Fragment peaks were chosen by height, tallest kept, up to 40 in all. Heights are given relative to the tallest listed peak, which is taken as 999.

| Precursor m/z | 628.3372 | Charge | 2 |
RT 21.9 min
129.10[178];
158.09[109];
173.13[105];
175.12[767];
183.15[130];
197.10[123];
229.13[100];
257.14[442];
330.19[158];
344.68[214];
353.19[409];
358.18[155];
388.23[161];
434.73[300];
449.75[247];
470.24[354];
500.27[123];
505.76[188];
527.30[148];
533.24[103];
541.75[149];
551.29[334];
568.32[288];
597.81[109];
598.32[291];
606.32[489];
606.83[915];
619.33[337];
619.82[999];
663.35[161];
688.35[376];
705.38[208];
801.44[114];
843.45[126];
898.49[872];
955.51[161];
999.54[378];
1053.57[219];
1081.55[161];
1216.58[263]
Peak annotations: y1 +R at 175.12 | y4 +AAA at 388.23 | y5 +Y at 551.29 | y6 +H at 688.35 | y6++ at 344.68 | y7 +L at 801.44 | y8 +P at 898.49 | y8++ at 449.75 | y9 +T at 999.54 | y9++ at 500.27 | b2 +[Carbamyl]-GR at 257.14 | b3 +T at 358.18 | b5 +PL at 568.32 | b6 +H at 705.38 | b6++ at 353.19 | b7++ +Y at 434.73 | b8++ +A at 470.24 | b9++ +A at 505.76 | b10 +A at 1081.55 | y1-NH3 at 158.09 | y2-NH3 at 229.13 | a3 at 330.19 | a10 at 1053.57 | p-H2O++ at 619.33 | p-NH3++ at 619.82
ID: [Carbamyl]-GRTPLHYAAAR (confident, 99%)
Modified residues: carbamylation on the N-terminus
Molecular formula: C54H86N20O15
Monoisotopic mass: 1254.6582 Da
Mass error: +1.3 ppm
Backbone bonds with an ion: 9 of 10
Neutral mass: 1254.660 Da
Order taken from the database: G1-R2

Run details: Biological source: Homo sapiens. The sample: clinical group: histologically normal; time: adult; material: natural killer cells; extract: basic reversed-phase peptide fractionation; method: basic reversed-phase fractionation, LTQ Orbitrap Elite; fraction: 13. The proteins underwent trypsin digestion. Fragmentation technique: HCD.